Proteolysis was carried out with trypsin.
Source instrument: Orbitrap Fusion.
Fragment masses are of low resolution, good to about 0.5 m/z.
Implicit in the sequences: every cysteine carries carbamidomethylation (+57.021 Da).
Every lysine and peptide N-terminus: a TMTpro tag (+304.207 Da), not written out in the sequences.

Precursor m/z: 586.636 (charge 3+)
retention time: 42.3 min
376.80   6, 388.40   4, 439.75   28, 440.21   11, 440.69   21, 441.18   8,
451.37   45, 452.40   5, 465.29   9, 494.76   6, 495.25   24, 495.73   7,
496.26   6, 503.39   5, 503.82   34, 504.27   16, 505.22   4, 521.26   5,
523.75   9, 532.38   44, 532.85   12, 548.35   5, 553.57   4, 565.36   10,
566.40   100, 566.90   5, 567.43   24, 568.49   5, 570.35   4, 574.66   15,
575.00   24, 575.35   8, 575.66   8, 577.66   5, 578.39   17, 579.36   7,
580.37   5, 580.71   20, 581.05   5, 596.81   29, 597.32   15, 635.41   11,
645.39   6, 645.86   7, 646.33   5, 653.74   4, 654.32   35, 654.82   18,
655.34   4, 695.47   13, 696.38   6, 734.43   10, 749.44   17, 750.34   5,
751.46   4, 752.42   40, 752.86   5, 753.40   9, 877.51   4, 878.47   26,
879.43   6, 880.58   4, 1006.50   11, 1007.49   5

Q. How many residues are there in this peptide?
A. Its length is 10 residues.

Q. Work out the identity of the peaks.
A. 451.37 -> y(1), 566.40 -> y(2), 695.47 -> y(3), 752.42 -> y(4), 376.80 -> y(4)^2, 465.29 -> b(1), 578.39 -> b(2), 635.41 -> b(3), 749.44 -> b(4), 878.47 -> b(5), 439.75 -> b(5)^2, 1006.50 -> b(6), 503.82 -> b(6)^2, 532.38 -> b(7)^2, 596.81 -> b(8)^2, 654.32 -> b(9)^2, 548.35 -> y(2)-18, 734.43 -> y(4)-18, 580.71 -> p-18^3, 452.40 -> y(1) iso1, 579.36 -> b(2) iso1, 696.38 -> y(3) iso1, 750.34 -> b(4) iso1, 879.43 -> b(5) iso1, 1007.49 -> b(6) iso1

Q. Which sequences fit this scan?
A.
1. CIGNEQGEDK [firm]